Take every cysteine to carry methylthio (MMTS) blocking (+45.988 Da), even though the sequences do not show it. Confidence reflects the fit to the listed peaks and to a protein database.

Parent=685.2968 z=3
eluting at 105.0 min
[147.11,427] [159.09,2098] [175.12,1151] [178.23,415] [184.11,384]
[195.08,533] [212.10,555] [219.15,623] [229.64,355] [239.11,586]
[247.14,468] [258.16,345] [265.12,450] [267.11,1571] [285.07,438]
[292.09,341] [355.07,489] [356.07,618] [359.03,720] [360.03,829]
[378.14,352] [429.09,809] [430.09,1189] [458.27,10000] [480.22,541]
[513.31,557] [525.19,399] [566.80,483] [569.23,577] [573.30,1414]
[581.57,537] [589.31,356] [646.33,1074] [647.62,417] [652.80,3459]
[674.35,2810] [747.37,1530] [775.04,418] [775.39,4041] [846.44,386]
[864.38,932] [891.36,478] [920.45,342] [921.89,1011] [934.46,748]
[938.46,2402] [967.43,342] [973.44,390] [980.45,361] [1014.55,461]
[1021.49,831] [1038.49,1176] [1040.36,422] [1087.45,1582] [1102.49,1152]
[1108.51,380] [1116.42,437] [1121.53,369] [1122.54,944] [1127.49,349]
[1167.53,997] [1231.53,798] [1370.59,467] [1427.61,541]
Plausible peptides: {"NPDGDKGPWCYTTDPSVR": "99%"}
Modified residues: only the fixed ones
Elemental formula: C87H128N24O30S2
Monoisotopic mass: 2052.8670 Da
Matched intensity: 51%
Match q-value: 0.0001
Source protein: Plasminogen (Plg, P20918)
Protein positions: 428-445
Species: Mus musculus
Order not fixed by the main ion series: N1-P2, G4-K6, P8-W9, P15-V17
Fragment assignments:
159.09  imm. W
175.12  y1
184.11  a2
195.08  b2-NH3
212.10  b2
229.64  y4++
265.12  int(YT)
458.27  y4
573.30  y5
674.35  y6
775.39  y7
864.38  y15++
920.45  y8-H2O
921.89  y16++
938.46  y8
967.43  b9
1087.45  y9
1116.42  b10
1370.59  y11
1427.61  y12
Likely co-fragmented peptide: VFTSWTGGGAAASR, 2+, precursor 684.34. Ions: b2 247.14, y7 589.31, y8 646.33, y9 747.37, y12 1121.53

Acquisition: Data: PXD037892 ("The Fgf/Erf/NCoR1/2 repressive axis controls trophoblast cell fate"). Origin (species): Mus musculus. Anti-FLAG M2 co-immunoprecipitation from nuclear extracts of Tbl1x-3xFlag trophoblast stem cells; on-bead trypsin/LysC digestion; nano RSLC coupled to Orbitrap Fusion Lumos or Q Exactive HF. Sample details: strain: TSGFP trophoblast stem cell line; material: trophoblast stem cells; genotype: Tbl1x-3xFlag overexpression; treatment: PD0325901; dose: 3 µM; extract: anti-FLAG co-immunoprecipitation of nuclear extract, on-bead digest; method: Orbitrap Fusion Lumos. Digestion was done with trypsin. Fragmentation type: HCD.